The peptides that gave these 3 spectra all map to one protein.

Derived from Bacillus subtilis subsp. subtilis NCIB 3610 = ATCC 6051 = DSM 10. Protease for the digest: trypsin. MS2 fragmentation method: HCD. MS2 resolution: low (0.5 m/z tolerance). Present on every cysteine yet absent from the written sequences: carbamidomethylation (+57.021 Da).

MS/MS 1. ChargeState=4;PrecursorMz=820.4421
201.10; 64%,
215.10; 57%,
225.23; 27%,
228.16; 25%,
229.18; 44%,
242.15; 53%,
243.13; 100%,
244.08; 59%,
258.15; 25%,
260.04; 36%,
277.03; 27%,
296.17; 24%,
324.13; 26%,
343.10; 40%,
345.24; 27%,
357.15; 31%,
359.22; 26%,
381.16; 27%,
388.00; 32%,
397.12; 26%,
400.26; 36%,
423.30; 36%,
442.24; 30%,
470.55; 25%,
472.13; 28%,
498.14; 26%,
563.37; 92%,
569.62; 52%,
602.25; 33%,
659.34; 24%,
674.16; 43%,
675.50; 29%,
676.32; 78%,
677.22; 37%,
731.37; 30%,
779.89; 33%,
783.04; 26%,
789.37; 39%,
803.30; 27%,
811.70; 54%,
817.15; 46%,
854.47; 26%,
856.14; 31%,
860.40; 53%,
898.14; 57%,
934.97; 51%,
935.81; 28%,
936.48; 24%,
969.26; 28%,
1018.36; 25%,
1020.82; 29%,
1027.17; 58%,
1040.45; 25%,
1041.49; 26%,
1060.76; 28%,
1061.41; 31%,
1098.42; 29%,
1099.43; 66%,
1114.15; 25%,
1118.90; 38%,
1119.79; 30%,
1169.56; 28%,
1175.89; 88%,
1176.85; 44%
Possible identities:
  VTGSDQIEVNGLKVEREEPVYFLLYKPR - 99%
Marked peaks: 563.37 [y4], 1175.89 [y19²⁺], 676.32 [y5], 1099.43 [y8], 201.10 [b2], 1027.17 [y26³⁺], 898.14 [y22³⁺], 860.40 [y21³⁺], 817.15 [y20³⁺], 789.37 [y6], 1118.90 [y18²⁺], 677.22 [y5 13C], 400.26 [y3], 969.26 [y15²⁺], 1060.76 [y27³⁺], 345.24 [b4], 1041.49 [b19²⁺], 258.15 [b3], 936.48 [y7], 659.34 [y5-NH3]

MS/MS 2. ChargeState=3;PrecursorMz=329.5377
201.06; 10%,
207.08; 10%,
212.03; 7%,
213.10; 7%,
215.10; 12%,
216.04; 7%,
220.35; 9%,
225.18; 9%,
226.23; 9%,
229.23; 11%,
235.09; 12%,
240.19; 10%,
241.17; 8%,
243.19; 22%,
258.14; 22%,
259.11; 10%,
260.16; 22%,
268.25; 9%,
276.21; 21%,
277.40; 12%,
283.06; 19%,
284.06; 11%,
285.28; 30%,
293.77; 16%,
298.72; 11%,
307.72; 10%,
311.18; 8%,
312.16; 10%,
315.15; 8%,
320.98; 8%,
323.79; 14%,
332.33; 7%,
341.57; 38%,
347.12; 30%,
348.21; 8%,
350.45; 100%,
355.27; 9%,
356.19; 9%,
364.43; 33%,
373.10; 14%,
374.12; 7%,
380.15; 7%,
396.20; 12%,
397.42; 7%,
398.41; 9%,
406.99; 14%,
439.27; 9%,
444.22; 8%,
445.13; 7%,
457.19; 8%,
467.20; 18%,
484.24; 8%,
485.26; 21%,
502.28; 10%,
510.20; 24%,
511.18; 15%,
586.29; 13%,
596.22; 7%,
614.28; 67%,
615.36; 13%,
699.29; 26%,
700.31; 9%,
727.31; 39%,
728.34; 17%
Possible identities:
  RKAEELIK - 99%
Marked peaks: 614.28 [b5], 727.31 [b6], 364.43 [b6²⁺], 285.28 [b2], 260.16 [y2], 485.26 [b4], 467.20 [b4-H2O], 728.34 [b6 13C], 373.10 [y3], 615.36 [b5 13C], 502.28 [y4], 356.19 [b3], 355.27 [y3-H2O or b6-H2O²⁺], 484.24 [y4-H2O], 596.22 [b5-H2O]

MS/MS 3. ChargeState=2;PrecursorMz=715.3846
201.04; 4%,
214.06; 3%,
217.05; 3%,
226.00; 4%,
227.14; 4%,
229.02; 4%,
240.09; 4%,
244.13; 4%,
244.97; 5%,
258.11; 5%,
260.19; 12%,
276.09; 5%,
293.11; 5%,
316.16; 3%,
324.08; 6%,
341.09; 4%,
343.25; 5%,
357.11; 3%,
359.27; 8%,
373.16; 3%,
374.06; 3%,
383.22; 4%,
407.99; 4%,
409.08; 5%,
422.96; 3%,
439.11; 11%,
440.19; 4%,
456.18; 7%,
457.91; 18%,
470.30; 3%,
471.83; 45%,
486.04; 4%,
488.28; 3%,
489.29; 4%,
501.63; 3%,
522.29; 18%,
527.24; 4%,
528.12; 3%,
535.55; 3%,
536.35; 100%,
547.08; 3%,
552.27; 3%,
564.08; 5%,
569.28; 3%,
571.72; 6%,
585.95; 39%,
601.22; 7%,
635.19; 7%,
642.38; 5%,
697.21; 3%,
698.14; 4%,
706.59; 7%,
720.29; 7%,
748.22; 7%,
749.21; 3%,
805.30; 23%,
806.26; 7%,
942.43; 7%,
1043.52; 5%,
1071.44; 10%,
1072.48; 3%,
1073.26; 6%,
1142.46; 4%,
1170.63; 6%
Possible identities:
  RMFEAIGHEVIK - 99%
Marked peaks: 536.35 [b9²⁺ or a4], 471.83 [b8²⁺], 585.95 [b10²⁺], 805.30 [b7], 260.19 [y2 or a2], 1071.44 [b9], 359.27 [y3], 942.43 [b8], 806.26 [b7 13C], 748.22 [b6], 635.19 [b5], 1170.63 [b10], 564.08 [b4], 470.30 [y4-H2O], 488.28 [y4], 547.08 [b4-NH3], 749.21 [b6 13C], 1072.48 [b9 13C]

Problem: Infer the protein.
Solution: Ribosomal large subunit pseudouridine synthase B (rluB, P35159).

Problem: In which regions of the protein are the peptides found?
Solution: RKAEELIK (17-24), VTGSDQIEVNGLKVEREEPVYFLLYKPR (42-69), RMFEAIGHEVIK (192-203).

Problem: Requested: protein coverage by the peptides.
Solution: The protein has 244 residues and they cover 48 of them (20%).